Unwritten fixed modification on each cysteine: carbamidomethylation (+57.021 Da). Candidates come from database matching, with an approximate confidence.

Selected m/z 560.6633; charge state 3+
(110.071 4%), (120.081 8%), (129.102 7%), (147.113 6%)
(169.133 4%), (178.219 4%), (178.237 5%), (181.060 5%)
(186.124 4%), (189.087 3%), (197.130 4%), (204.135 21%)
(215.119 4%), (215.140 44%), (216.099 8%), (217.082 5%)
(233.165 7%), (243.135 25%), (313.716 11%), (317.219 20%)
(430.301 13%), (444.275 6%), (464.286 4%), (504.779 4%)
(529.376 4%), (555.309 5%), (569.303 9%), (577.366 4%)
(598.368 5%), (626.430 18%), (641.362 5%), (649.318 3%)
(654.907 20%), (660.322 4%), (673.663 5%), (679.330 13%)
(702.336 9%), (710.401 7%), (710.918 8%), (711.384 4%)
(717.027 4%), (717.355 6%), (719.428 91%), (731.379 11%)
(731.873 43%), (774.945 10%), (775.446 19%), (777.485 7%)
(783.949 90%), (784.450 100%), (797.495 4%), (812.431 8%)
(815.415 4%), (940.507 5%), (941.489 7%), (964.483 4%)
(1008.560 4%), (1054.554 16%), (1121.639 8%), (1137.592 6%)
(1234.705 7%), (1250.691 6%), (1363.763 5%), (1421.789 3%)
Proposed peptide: IEEIRLEGNPVILGK 99%
Mods: none | Elemental formula: C75H130N20O23 | Monoisotopic mass: 1678.9618 Da | Mass error: +3.7 ppm | Share of listed intensity explained: 69% | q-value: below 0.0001 | Stretches of unproven order: L6-E7
Labelled peaks: 147.113 -> y1 | 204.135 -> y2 | 317.219 -> y3 | 430.301 -> y4 | 529.376 -> y5 | 626.430 -> y6 | 313.716 -> y6^2 | 797.495 -> y8 | 598.368 -> y11^2 | 654.907 -> y12^2 | 719.428 -> y13^2 | 783.949 -> y14^2 | 243.135 -> b2 | 641.362 -> b5 | 940.507 -> b8 | 1054.554 -> b9 | 1250.691 -> b11 | 1363.763 -> b12 | 129.102 -> y1-18 | 186.124 -> y2-18 | 710.918 -> y13-17^2 | 774.945 -> y14-18^2 | 775.446 -> y14-17^2 | 215.140 -> a2 | 169.133 -> PV-28 internal | 197.130 -> PV internal | 784.450 -> y14^2 M+1

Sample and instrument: Enzyme used for proteolysis: trypsin. MS/MS on Orbitrap Fusion Lumos, fragmentation by HCD.